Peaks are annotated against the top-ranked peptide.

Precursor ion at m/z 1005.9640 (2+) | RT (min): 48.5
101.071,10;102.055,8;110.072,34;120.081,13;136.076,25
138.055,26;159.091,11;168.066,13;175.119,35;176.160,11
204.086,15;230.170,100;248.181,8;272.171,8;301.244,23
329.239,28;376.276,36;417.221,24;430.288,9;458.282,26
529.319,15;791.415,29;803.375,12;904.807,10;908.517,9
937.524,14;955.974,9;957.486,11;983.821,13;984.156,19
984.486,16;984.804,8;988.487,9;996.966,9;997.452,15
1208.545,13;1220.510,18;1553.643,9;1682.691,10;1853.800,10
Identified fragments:
ion	m/z
y1	175.119
y4	417.221
y7	803.375
y10	1220.510
y13	1553.643
y14	1682.691
b1	329.239
b2	458.282
b3	529.319
b5	791.415
b8	1208.545
a1	301.244
a2	430.288
precursor-H2O 2+	996.966
precursor-NH3 2+	997.452
imm. Q	101.071
imm. E	102.055
imm. F	120.081
imm. W	159.091
intact tag	230.170
Potential peptides: {"[+229.1629]-VEAFDC[+57.0215]QEWAEGQGR": 0.99}
Modified residues: a TMT 6/10/11-plex tag on the N-terminus and carbamidomethylation on C6; Formula: C83[13C]4H128N23[15N]O29S; Intensity explained: 58%; Backbone bonds with an ion: 7 of 14; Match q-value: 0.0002; Protein match: Acetyl-coenzyme A thioesterase (Acot12, Q9DBK0); Position in protein: 266-280; Species: Mus musculus; Order not shown by the fragments: F4-D5, C6-E8, W9-E11, G12-G14

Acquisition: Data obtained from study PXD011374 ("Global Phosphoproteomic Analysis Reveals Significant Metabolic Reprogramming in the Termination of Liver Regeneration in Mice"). This sample is of Mus musculus origin. The study maps protein phosphorylation in mouse liver at day 5 after partial hepatectomy, the termination phase of liver regeneration. It compares this with control liver. Samples were TMT-labelled and pooled, fractionated by high-pH reverse-phase chromatography, and phosphopeptides were enriched before LC-MS/MS. Conditions of this sample: material: liver; extract: phosphopeptides (IMAC enrichment). Cleaved with trypsin. Tandem mass spectra were obtained on Q Exactive Plus by means of HCD fragmentation.